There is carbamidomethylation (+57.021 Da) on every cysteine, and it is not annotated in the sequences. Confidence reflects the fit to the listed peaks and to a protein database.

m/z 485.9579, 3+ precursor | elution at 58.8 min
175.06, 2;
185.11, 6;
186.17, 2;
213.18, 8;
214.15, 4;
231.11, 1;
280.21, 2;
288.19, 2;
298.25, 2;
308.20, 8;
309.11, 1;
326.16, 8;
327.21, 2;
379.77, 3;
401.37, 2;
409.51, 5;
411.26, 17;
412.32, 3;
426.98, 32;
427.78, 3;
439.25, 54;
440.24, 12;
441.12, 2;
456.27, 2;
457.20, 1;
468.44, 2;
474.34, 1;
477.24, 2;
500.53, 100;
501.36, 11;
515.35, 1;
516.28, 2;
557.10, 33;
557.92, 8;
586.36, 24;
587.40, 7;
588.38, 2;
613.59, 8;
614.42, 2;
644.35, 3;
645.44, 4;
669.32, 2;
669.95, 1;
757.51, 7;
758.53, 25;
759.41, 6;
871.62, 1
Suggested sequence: ETILFPLLKPER [99%]
Modifications: none
Calculated monoisotopic mass: 1454.8497 Da
Mass error: +1.5 ppm
Bonds covered: 4 of 11
Source protein: Lysine--tRNA ligase (lysS, A0A9X5LT51)
Precursor neutral mass: 1454.852 Da
Order not shown by the fragments: E1-T2, P6-R12
Peak annotations: y8++ = 500.53, b4-H2O+ = 439.25, y9++ = 557.10, y7++ = 426.98, b5-H2O+ = 586.36, b4-H2O+ 13C = 440.24, b3-H2O+ = 326.16, b2-H2O+ = 213.18, y10++ = 613.59, b5-H2O+ 13C = 587.40, y10+++ = 409.51

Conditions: Source species: Cutibacterium granulosum DSM 20700. Enzyme: trypsin. MS/MS on Orbitrap Fusion Lumos, fragmentation by CID. Fragment tolerance: 0.5 m/z.